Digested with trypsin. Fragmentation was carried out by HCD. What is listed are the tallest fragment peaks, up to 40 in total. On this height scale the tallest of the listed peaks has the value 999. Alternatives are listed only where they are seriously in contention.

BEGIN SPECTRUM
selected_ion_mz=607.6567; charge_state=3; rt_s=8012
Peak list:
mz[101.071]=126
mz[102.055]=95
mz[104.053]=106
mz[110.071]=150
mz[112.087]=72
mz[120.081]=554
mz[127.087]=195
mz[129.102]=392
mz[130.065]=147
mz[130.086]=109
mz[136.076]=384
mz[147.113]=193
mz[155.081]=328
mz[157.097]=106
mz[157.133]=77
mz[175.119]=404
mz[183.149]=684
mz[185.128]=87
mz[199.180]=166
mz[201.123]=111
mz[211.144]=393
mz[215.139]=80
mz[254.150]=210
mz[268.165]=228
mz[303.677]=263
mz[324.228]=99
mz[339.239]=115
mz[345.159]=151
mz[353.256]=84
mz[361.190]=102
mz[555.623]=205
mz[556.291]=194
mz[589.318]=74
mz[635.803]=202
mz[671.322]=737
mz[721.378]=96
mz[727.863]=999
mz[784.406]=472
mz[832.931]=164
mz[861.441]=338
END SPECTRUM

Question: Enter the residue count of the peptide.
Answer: 15 residues in total.

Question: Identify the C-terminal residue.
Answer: Arginine, symbol R.

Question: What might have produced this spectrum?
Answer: VGPLLAC[+57.0215]LFEN[+0.9840]QFRR, 0.95

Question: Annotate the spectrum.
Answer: 101.071 is imm(Q), 102.055 is imm(E), 112.087 is imm(R-NH3), 120.081 is imm(F), 127.087 is int(GP-CO), 129.102 is a(2), 155.081 is int(GP), 157.097 is b(2), 157.133 is int(LA-CO), 175.119 is y(1), 183.149 is int(PL-CO), 185.128 is int(LA), 211.144 is int(PL), 254.150 is b(3), 268.165 is int(GPL), 303.677 is y(4) 2+, 324.228 is int(PLL), 345.159 is int(LAC[+57.0215]), 361.190 is y(5) 2+, 555.623 is y(13) 3+, 589.318 is y(4)-NH3, 635.803 is y(9) 2+, 671.322 is y(10) 2+, 721.378 is y(5), 727.863 is y(11) 2+, 784.406 is y(12) 2+, 832.931 is y(13) 2+, 861.441 is y(14) 2+